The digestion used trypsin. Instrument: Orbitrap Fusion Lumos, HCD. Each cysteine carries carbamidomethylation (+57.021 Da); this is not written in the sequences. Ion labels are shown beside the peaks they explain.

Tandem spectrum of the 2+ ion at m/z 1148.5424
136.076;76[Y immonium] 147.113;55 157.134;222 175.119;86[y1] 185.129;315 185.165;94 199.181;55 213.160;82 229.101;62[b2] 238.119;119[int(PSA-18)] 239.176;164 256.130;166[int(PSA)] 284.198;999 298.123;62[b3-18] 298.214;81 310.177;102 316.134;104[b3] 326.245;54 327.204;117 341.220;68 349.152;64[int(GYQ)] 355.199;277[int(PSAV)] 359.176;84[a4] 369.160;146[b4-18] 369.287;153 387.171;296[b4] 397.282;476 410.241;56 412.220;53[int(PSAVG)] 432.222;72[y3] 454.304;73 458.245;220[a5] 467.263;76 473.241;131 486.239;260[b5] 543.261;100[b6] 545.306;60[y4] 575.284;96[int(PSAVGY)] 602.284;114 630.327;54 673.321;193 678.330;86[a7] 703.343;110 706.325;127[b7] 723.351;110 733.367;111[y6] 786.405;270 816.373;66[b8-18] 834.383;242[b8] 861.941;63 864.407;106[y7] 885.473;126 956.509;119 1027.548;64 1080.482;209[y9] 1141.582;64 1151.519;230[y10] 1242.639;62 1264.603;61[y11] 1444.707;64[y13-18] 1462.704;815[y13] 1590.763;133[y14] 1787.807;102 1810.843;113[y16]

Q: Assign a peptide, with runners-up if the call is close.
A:
#1 MPSAVGYQPTLASEMGMLQER [99%]
Further peaks fit a co-eluting peptide: ALVIIGGDDSNTNAAVLAEYYK, charge 2, m/z 1149.09; its peaks: y1 at 147.113, b2 at 185.129, b3 at 284.198, y2 at 310.177, b4 at 397.282, y3 at 473.241, y4 at 602.284, y5 at 673.321, y6 at 786.405, y7 at 885.473, y8 at 956.509, y9 at 1027.548, y11 at 1242.639, y17 at 1787.807